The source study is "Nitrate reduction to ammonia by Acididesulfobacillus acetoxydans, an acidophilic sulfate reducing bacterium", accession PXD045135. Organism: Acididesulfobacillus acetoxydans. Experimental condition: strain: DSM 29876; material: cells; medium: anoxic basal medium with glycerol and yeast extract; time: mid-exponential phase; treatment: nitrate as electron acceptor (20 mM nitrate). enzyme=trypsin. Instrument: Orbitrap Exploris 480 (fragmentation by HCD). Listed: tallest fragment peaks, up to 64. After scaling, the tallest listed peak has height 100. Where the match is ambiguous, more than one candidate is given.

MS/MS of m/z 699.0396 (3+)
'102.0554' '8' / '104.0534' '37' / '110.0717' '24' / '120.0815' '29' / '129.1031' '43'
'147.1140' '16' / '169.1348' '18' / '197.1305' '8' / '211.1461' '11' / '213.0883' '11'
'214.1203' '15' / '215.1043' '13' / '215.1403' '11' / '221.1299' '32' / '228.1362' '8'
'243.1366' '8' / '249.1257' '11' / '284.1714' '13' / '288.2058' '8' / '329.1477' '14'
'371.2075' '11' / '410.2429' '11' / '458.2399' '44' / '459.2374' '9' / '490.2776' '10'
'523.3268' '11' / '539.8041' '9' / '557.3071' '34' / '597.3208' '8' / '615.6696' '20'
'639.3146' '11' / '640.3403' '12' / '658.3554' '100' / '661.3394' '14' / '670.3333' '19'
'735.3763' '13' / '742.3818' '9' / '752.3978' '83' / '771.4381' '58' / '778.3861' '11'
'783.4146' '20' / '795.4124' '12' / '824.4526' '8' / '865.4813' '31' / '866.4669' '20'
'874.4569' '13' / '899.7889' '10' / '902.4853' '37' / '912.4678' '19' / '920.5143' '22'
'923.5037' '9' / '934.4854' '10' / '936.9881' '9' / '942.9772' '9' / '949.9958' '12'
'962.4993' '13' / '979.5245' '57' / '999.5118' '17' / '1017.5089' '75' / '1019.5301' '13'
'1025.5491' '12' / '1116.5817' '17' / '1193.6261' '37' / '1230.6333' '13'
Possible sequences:
1) IPVNVNDLNVDMLTVSSHK, very strong, 98%
Modified residues: none; Monoisotopic mass: 2094.0779 Da; Intensity explained: 72%; Backbone bonds with an ion: 15 of 18; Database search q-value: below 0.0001; Taxon: Acididesulfobacillus acetoxydans
Assignments:
imm. M	104.0534
imm. H	110.0717
y1-18	129.1031
y1	147.1140
int PV-28	169.1348
int PV	197.1305
b2	211.1461
int VN	214.1203
int VD	215.1043
int LT	215.1403
int LN	228.1362
y2	284.1714
int VND	329.1477
y3	371.2075
int PVNV	410.2429
y4	458.2399
b5	523.3268
y5	557.3071
int PVNVND	639.3146
y6-18	640.3403
y6	658.3554
y18^3+	661.3394
b7-17	735.3763
b7	752.3978
y7	771.4381
y14-17^2+	778.3861
b8	865.4813
y8	902.4853
y17-17^2+	934.4854
y17^2+	942.9772
b9-17	962.4993
b9	979.5245
y9-18	999.5118
y9	1017.5089
y10	1116.5817
b11	1193.6261
y11	1230.6333